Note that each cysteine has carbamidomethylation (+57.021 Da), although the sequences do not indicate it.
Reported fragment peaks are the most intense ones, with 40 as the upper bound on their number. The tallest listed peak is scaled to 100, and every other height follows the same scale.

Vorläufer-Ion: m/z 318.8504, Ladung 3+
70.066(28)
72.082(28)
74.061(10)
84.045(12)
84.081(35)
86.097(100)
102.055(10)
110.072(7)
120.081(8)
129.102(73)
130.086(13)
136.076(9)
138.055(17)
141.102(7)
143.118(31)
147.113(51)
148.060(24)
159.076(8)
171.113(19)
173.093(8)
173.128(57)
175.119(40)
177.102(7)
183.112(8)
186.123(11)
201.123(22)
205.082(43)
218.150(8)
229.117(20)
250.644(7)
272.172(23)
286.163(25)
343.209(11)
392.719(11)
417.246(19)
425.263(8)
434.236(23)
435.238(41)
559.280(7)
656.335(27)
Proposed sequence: AVKPSEAPR - 99%
Modifications: none
Calculated mass: 953.5294 Da
Mass error: -0.1 ppm
Backbone bonds with an ion: 6 of 8
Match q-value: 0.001
Measured neutral mass: 953.529 Da
Annotated peaks: y1 175.119 | y2 272.172 | y3 343.209 | y5 559.280 | y6 656.335 | y7^2 392.719 | b2 171.113 | b3-H2O^2 141.102 | a2 143.118 | immonium P 70.066 | immonium V 72.082 | immonium E-H2O 84.045 | immonium K-NH3 84.081 | immonium E 102.055

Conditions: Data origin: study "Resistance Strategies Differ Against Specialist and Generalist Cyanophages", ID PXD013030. Conditions of this sample: organism: Synechococcus; treatment: cyanophage infection. Cleavage enzyme: trypsin. Data were collected with HCD fragmentation on Q Exactive.